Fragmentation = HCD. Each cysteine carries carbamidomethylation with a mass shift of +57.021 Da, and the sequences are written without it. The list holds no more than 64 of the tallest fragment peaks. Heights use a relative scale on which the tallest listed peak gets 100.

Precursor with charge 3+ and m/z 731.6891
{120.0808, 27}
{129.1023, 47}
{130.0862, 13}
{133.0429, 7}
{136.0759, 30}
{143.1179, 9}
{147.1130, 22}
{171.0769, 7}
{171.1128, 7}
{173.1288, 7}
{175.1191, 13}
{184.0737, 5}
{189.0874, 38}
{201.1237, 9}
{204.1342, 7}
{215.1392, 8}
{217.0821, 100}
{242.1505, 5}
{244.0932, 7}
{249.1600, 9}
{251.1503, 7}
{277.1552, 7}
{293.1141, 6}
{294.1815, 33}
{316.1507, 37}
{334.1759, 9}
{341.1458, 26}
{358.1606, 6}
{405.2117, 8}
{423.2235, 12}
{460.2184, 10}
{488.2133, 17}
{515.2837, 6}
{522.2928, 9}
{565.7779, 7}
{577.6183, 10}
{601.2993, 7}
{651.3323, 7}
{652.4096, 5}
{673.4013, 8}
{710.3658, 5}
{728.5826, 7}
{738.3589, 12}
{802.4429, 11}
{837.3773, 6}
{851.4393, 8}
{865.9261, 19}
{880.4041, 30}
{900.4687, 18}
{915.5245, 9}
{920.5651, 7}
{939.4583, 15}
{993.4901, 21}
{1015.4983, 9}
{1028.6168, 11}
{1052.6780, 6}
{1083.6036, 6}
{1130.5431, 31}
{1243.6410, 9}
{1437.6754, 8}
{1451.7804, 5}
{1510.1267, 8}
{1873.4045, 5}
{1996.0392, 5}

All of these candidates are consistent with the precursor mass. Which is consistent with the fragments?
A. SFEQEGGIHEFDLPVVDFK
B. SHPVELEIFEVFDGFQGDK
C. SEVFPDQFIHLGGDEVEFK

C, SEVFPDQFIHLGGDEVEFK. Ion types: b and y; matched: 3 for A, 1 for B and 14 for C.

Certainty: 0.99
Fragment annotation: 217.08 -> b2 | 129.10 -> y1-H2O | 189.09 -> a2 | 316.15 -> b3 | 294.18 -> y2 | 1130.54 -> y10 | 880.40 -> y8 | 120.08 -> Imm-F | 341.15 -> int. PDQ | 147.11 -> y1 | 993.49 -> y9 | 865.93 -> y15++ | 488.21 -> int. FPDQ | 939.46 -> y16++ | 130.09 -> y1-NH3 | 738.36 -> int. PDQFIH | 423.22 -> y3 | 1243.64 -> y11 | 522.29 -> y4 | 143.12 -> int. LG-CO | 405.21 -> y3-H2O | 651.33 -> y5 | 565.78 -> y10++ | 601.30 -> int. PDQFI | 244.09 -> int. DQ | 251.15 -> int. IH | 277.16 -> y2-NH3 | 171.11 -> int. LG | 358.16 -> int. EVE